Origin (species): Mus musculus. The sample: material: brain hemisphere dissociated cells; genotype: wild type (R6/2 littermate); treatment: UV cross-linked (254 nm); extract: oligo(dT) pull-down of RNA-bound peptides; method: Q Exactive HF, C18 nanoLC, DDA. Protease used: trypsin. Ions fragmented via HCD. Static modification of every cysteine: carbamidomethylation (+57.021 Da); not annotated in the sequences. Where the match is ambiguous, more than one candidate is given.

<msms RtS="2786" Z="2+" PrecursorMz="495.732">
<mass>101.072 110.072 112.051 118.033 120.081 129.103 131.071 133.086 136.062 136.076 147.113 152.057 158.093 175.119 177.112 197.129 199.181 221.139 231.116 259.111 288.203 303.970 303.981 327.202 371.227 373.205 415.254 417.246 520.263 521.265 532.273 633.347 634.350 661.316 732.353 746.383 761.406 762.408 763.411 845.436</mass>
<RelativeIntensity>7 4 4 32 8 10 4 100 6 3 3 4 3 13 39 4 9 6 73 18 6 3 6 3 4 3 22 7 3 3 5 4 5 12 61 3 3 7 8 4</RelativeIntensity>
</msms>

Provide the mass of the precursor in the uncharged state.
989.449 Da, where the mass equals 2 times (m/z − 1.00728).

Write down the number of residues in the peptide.
8 residues long.

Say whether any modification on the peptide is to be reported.
Modified: yes (cyclisation to pyroglutamate on the N-terminus).

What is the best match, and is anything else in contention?
(pyro)-QFAEEQQK, probability 98%

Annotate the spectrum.
ion	m/z
Imm-Q	101.072
Imm-F	120.081
y1-H2O	129.103
y1	147.113
a2	231.116
b2	259.111
y4	532.273
y5	661.316
y6	732.353

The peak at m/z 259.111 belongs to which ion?
The peak at m/z 259.111 comes from b2, that is, the first 2 residues (QF), charge 1+.

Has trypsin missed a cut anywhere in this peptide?
No site was missed.